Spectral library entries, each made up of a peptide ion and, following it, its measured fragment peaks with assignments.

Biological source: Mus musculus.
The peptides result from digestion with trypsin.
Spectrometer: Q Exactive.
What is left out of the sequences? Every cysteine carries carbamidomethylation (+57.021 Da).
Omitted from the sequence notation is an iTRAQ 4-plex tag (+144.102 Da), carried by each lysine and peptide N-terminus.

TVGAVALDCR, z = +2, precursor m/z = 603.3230
110.071	3	?
112.087	2	imm R-NH3
133.043	3	imm C(cam)
145.108	13	intact tag
158.092	4	y(1)-NH3
163.118	3	?
175.119	11	y(1)
202.130	2	?
203.060	2	?
218.162	20	a(1)
228.134	4	VGA internal
228.146	3	?
228.182	2	?
242.150	1	AVA internal
244.140	3	?
246.157	22	b(1)
258.145	1	?
275.117	1	?
276.065	3	DC internal
291.215	12	?
299.171	5	GAVA internal
300.155	2	ALD internal
301.096	2	?
301.201	1	?
311.172	1	?
317.230	3	a(2)
318.123	13	y(2)-NH3
329.182	2	?
335.150	100	y(2)
345.225	4	b(2)
402.247	14	b(3)
404.299	4	?
410.240	1	?
412.255	2	?
433.150	5	y(3)-NH3
443.821	3	?
445.289	6	a(4)
450.177	3	y(3)
454.279	2	?
473.284	26	b(4)
481.277	2	?
511.841	2	?
525.839	2	?
541.310	2	?
544.358	3	a(5)
546.235	3	y(4)-NH3
551.258	1	?
563.261	3	y(4)
572.353	12	b(5)
614.437	4	?
617.272	3	y(5)-NH3
634.299	9	y(5)
643.391	9	b(6)
646.408	2	?
733.367	8	y(6)
742.532	1	?
804.404	6	y(7)
861.425	25	y(8)
871.501	3	b(8)
960.493	21	y(9)
1017.514	4	?
1043.531	2	?
1060.548	2	?
1061.541	45	?
P(correct): 99%

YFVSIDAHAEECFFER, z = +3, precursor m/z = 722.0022
110.071	100	imm H
120.081	35	imm F
133.043	7	imm C(cam)
136.076	51	imm Y
145.109	37	intact tag
159.092	11	?
173.129	8	?
175.119	36	y(1)
179.065	7	?
181.109	13	AH-CO internal
199.108	10	?
209.103	26	AH internal
227.103	23	?
228.097	9	?
258.194	7	?
278.175	11	?
282.168	14	?
283.144	15	?
291.215	57	?
299.139	8	?
308.173	23	b(1)
311.139	11	?
340.187	13	?
348.236	10	?
378.247	7	?
388.268	35	?
392.218	10	?
404.299	12	?
405.258	12	?
429.748	10	?
455.242	26	b(2)
458.309	12	?
463.256	7	?
476.295	13	?
491.332	9	?
526.316	9	a(3)
539.279	7	b(8)++
542.284	7	?
554.310	34	b(3)
559.321	7	?
598.299	8	y(4)
612.760	9	y(9)++
623.334	23	b(4)-H2O
639.363	11	?
641.347	21	b(4)
651.370	8	?
689.353	12	?
736.415	9	b(5)-H2O
758.330	18	y(5)
802.427	9	?
813.355	59	?
858.489	11	?
869.454	42	b(6)
887.372	21	y(6)
910.415	13	?
923.454	11	?
926.440	12	?
940.491	14	b(7)
962.493	8	?
995.459	7	?
1016.415	37	y(7)
1087.452	62	y(8)
1224.510	10	y(9)
1295.547	7	y(10)
P(correct): 99%